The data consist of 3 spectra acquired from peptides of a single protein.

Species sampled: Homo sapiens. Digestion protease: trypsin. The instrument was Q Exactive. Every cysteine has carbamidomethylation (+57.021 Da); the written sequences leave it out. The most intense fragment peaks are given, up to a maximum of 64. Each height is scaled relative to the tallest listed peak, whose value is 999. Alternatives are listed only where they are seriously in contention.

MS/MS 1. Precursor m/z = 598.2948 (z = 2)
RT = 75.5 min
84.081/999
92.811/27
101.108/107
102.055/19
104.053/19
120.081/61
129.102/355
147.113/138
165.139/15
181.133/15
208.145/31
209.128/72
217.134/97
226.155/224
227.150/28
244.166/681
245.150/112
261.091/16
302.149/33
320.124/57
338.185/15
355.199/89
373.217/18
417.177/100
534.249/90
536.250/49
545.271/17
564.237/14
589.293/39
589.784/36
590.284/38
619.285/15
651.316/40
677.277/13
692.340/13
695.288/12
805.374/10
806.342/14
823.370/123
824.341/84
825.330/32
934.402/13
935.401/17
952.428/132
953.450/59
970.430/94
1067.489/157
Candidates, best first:
1. KPFGDFMEPK - high, 99%
Peak labels: imm. K-NH3 84.081, a1 101.108, imm. E 102.055, imm. M 104.053, imm. F 120.081, y1-H2O 129.102, y1 147.113, b2-H2O 208.145, b2-NH3 209.128, b2 226.155, y2 244.166, int ME 261.091, int PFG 302.149, int FGD 320.124, y3-H2O 355.199, int PFGD 417.177, y9 2+ 534.249, b5 545.271, p-H2O 2+ 589.293, p-NH3 2+ 589.784, p-NH3 2+ iso1 590.284, y5 651.316, b6 692.340, int PFGDFM 695.288, b7-H2O 805.374, b8-H2O 934.402, b8-NH3 935.401, b8 952.428, y8 970.430, y9 1067.489

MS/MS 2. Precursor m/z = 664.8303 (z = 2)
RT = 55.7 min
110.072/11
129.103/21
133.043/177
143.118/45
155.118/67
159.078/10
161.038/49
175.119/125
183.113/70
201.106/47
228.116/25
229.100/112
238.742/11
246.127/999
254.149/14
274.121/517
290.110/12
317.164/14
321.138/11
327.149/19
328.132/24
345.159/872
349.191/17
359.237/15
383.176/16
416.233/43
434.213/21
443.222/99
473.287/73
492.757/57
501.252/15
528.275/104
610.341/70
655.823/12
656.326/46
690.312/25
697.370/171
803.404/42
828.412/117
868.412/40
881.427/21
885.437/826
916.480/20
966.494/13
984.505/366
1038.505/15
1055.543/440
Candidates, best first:
1. CLAVGMSHNAIR - high, 99%
Peak labels: imm. H 110.072, a1 133.043, y1 175.119, a2 246.127, b2 274.121, a3 317.164, b3-H2O 327.149, b3 345.159, y6 2+ 349.191, y3 359.237, y8-H2O 2+ 434.213, y8 2+ 443.222, y4 473.287, y9 2+ 492.757, b5 501.252, y10 2+ 528.275, y5 610.341, p-H2O 2+ 655.823, p-NH3 2+ 656.326, y6 697.370, y7 828.412, y8-NH3 868.412, y8 885.437, y9-H2O 966.494, y9 984.505, y10-NH3 1038.505, y10 1055.543

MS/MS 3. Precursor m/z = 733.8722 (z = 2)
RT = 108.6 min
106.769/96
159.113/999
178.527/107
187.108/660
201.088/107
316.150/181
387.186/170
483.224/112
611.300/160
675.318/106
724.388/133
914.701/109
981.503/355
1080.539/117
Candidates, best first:
1. SVEAVQEITEYAK - high, 99%
Peak labels: a2 159.113, b2 187.108, int EA 201.088, b3 316.150, b4 387.186, y5 611.300, y6 724.388, y8 981.503, y9 1080.539

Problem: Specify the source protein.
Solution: Peroxisome proliferator-activated receptor gamma (PPARG, P37231).

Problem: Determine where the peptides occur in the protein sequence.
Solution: CLAVGMSHNAIR (198-209), SVEAVQEITEYAK (317-329), KPFGDFMEPK (386-395).

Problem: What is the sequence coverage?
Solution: 35 of its 505 residues (7%).